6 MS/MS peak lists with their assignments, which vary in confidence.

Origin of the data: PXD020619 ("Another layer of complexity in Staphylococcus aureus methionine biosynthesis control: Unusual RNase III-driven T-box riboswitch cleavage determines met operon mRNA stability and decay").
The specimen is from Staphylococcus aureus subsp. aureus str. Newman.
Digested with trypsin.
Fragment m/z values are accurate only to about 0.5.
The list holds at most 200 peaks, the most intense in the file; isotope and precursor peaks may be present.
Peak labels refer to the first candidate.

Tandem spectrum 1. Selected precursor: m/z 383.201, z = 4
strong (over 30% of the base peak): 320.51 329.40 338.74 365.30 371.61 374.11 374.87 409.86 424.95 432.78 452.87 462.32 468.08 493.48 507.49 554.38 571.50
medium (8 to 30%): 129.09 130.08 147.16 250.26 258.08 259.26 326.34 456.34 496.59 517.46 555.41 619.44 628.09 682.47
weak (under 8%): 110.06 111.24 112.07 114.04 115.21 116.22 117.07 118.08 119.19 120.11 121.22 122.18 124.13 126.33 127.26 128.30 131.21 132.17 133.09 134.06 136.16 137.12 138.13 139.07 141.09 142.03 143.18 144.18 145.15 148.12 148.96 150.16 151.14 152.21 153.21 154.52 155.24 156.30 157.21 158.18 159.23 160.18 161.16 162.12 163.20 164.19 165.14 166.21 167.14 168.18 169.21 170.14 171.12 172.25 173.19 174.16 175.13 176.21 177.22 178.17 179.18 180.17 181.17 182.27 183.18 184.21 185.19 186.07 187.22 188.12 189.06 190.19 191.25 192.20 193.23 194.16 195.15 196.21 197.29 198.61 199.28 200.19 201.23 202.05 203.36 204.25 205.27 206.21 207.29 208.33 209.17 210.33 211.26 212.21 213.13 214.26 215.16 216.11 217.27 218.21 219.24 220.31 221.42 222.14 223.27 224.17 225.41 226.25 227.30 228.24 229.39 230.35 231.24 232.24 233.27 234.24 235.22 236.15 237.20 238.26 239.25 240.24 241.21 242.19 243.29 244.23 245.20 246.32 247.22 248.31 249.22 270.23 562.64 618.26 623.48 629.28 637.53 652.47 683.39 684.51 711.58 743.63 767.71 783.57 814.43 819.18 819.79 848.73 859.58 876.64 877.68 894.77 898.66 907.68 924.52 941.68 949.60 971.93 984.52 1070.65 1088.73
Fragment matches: 147.16 = y1 +K, 517.46 = y4 +QIE, 424.95 = y7++ +HGH, 326.34 = y8+++ +Q, 554.38 = b4, 682.47 = b5 +Q, 876.64 = b7 +HG, 507.49 = b8++ +H, 338.74 = b8+++, 571.50 = b9++ +Q, 628.09 = b10++ +I, 462.32 = b11+++ +E, 129.09 = y1-H2O, 258.08 = y2-H2O, 259.26 = y4++ or y2-NH3, 555.41 = b4 isotope, 683.39 = b5 isotope, 877.68 = b7 isotope
Best candidate: (+26)-LREEQHGHQIEK (confidence 0.60) / another sequence or form (confidence 0.40)

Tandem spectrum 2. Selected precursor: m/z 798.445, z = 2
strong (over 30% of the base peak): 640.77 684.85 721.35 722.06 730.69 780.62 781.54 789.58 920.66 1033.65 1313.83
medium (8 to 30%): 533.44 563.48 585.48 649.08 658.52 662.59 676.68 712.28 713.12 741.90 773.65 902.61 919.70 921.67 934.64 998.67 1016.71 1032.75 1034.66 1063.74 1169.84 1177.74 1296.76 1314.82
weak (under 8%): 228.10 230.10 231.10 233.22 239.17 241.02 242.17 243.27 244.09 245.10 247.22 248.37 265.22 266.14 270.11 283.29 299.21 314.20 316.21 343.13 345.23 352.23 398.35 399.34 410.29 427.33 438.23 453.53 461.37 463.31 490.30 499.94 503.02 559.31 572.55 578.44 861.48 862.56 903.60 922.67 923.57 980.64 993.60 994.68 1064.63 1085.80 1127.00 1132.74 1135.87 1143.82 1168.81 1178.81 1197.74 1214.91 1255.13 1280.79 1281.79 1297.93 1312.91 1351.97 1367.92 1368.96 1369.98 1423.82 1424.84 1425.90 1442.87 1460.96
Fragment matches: 283.29 = y2 +QK(+8), 533.44 = y4 +NK(+8), 662.59 = y5 +E, 920.66 = y7 +EE, 1033.65 = y8 +L, 1169.84 = y9 +K(+8), 585.48 = y9++, 1368.96 = y11 +AQ, 684.85 = y11++, 741.90 = y12++ +N, 299.21 = b3 +LNA, 427.33 = b4 +Q, 563.48 = b5 +K(+8), 934.64 = b8 +LEE, 1063.74 = b9 +E, 1177.74 = b10 +N, 1313.83 = b11 +K(+8), 265.22 = y2-H2O, 902.61 = y7-H2O, 1016.71 = y8-NH3, 1280.79 = y10-NH3, 410.29 = b4-NH3, 658.52 = b6-H2O, 1296.76 = b11-NH3, 1423.82 = b12-H2O, 399.34 = a4, 789.58 = p-H2O++, 921.67 = y7 isotope, 1034.66 = y8 isotope, 1064.63 = b9 isotope, 1178.81 = b10 isotope, 1281.79 = y10-NH3 isotope, 1314.82 = b11 isotope, 1369.98 = y11 isotope
Best candidate: LNAQK(+8)LEEENK(+8)QK(+8) (confidence 0.99)

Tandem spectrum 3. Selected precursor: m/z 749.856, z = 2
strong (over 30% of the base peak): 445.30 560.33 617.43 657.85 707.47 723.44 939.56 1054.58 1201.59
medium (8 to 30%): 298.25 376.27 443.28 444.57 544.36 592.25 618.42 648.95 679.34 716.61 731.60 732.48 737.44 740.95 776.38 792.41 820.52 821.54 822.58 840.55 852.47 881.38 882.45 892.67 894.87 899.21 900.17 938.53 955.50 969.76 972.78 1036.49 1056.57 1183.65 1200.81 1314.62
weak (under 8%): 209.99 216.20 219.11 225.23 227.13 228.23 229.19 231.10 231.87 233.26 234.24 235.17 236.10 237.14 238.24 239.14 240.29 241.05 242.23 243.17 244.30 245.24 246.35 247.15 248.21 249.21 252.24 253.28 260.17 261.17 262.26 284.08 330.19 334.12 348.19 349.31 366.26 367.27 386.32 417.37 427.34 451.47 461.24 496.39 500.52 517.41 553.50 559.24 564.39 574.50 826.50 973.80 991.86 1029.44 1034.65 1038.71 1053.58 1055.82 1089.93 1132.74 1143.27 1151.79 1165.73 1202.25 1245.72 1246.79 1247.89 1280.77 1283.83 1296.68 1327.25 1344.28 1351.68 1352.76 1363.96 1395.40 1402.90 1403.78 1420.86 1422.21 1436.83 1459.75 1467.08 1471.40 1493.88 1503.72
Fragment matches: 348.19 = y2 +YR(+10), 723.44 = y5 +YDP, 852.47 = y6 +E, 939.56 = y7 +S, 1201.59 = y9 +FD, 657.85 = y10++ +I, 298.25 = b3 +ALI, 776.38 = b7, 330.19 = y2-H2O, 1183.65 = y9-H2O, 648.95 = y10-H2O++, 417.37 = a4, 445.30 = y3 or b4, 560.33 = y4 or b5, 1036.49 = b9-H2O or y8-H2O, 1054.58 = y8 or b9, 1314.62 = y10 or b11, 740.95 = p-H2O++
Best candidate: ALIFDSEYDPYR(+10) (confidence 0.99)

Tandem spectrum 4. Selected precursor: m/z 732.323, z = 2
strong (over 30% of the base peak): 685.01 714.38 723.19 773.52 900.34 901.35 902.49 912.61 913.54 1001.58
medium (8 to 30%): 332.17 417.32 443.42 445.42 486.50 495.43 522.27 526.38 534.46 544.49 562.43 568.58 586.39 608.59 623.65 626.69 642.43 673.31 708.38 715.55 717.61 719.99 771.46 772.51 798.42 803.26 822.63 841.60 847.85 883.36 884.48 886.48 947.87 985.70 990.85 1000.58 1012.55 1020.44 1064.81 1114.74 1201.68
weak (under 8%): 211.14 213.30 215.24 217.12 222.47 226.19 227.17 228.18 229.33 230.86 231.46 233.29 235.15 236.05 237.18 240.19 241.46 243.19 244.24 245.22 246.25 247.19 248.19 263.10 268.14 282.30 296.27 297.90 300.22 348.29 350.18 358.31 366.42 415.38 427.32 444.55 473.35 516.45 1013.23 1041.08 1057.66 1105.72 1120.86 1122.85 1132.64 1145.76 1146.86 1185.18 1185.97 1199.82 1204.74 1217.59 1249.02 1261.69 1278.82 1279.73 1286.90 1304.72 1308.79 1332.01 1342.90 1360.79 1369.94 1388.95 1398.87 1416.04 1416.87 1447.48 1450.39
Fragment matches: 348.29 = y2 +YR(+10), 773.52 = y5 +M(ox)DY, 902.49 = y6 +E, 1001.58 = y7 +V, 1114.74 = y8 +L, 1201.68 = y9 +S, 263.10 = b2 +FD, 350.18 = b3 +S, 562.43 = b5 +LV, 1279.73 = b10, 332.17 = b3-H2O, 445.42 = b4-H2O, 544.49 = b5-H2O, 1261.69 = b10-H2O, 235.15 = a2, 534.46 = a5, 723.19 = p-H2O++
Best candidate: FDSLVEM(ox)DYYR(+10) (confidence 0.99)

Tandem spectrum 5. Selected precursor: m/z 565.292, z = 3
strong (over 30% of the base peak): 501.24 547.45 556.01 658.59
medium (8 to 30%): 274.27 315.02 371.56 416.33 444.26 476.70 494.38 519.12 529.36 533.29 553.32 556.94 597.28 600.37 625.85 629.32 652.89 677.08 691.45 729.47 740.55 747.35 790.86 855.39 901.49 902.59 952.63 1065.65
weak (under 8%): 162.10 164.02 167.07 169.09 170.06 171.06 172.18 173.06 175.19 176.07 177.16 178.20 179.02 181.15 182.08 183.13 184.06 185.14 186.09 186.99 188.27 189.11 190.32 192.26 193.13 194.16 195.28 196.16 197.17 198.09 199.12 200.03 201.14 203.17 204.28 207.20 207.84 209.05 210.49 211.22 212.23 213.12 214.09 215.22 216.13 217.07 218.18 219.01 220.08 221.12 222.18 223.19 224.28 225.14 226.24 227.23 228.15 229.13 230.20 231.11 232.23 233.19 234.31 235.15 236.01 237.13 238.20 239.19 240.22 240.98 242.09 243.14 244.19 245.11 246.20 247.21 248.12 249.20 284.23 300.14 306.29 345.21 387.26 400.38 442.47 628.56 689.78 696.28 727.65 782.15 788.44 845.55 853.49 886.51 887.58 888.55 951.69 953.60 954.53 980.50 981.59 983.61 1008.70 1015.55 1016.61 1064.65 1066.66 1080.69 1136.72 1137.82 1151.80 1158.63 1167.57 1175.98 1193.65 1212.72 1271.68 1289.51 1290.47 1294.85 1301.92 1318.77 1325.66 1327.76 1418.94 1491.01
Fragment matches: 185.14 = y1 +R(+10), 300.14 = y2 +D, 387.26 = y3 +S, 444.26 = y4 +G, 501.24 = y5 +G, 629.32 = y6 +Q, 315.02 = y6++, 371.56 = y7++ +I, 747.35 = y13++, 790.86 = y14++ +S, 201.14 = b2 +IS, 853.49 = b7, 952.63 = b8 +V, 1065.65 = b9 +I, 597.28 = b10++ +Q, 476.70 = b8++ or y9-H2O++, 533.29 = b9++ or y10-H2O++, 953.60 = b8 isotope, 1066.66 = b9 isotope
Best candidate: ISDER(+10)IEVIQGGSDR(+10) (confidence 0.99)

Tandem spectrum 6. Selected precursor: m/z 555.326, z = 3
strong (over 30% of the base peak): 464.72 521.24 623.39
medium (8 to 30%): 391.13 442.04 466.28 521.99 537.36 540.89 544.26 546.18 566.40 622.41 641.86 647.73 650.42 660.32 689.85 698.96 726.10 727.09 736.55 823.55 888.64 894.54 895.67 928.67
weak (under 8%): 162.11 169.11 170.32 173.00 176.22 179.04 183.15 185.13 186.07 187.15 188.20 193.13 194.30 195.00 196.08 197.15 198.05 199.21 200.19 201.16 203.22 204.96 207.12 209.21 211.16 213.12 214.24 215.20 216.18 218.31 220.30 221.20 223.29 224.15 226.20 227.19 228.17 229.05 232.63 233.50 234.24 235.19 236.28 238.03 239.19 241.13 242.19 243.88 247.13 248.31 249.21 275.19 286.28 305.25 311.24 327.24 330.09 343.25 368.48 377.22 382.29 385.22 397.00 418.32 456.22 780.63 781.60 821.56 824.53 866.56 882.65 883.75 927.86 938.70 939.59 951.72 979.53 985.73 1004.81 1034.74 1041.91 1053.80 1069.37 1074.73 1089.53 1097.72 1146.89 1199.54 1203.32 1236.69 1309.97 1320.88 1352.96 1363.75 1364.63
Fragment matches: 311.24 = y3 +VGK(+8), 368.48 = y4 +G, 566.40 = y6 +PT, 623.39 = y7 +G, 736.55 = y8 +L, 377.22 = b3 +R(+10)PI, 781.60 = b7, 391.13 = b7++, 928.67 = b8 +F, 464.72 = b8++, 866.56 = y9-NH3, 650.42 = b6-H2O, 540.89 = b10-H2O++, 521.24 = b5 or b9++
Best candidate: R(+10)PIGSFLFLGPTGVGK(+8) (confidence 0.60) / R(+10)PIGSFIFLGPTGVGK(+8) (confidence 0.40)
Leucine and isoleucine cannot be told apart here.